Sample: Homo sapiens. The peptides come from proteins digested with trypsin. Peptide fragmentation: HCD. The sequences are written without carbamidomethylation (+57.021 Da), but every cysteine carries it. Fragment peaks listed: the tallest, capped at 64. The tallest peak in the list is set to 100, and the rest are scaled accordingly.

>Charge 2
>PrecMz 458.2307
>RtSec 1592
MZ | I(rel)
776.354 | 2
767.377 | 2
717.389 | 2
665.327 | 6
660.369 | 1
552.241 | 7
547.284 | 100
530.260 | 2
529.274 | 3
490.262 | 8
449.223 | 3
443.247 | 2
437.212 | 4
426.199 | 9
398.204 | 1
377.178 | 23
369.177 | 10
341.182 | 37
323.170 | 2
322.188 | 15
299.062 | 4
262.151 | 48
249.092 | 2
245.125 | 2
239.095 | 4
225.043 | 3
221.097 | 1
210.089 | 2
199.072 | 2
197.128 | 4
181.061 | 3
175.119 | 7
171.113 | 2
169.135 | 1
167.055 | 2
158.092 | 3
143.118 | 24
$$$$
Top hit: [-17.0265]-QSGIGLDSR
Certainty: 99%
Competing matches: none
Modified residues: cyclisation to pyroglutamate on the N-terminus
Molecular formula: C37H62N12O15
Calculated mass: 914.4458 Da
Bond coverage: 7 of 8
From protein: Apoptosis-inducing factor 3 (AIFM3, Q96NN9)
Protein positions: 438-446
Residues whose order the peaks leave open: Q1-S2
Marked peaks:
y1: 175.119
y2: 262.151
y3: 377.178
y4: 490.262
y5: 547.284
y6: 660.369
y7: 717.389
b2: 199.072
b4: 369.177
b5: 426.199
y1-NH3: 158.092
y2-NH3: 245.125
y5-H2O: 529.274
y5-NH3: 530.260
b2-H2O: 181.061
a4: 341.182
a5: 398.204
prec-H2O++: 449.223
int(GI-CO): 143.118
int(GI): 171.113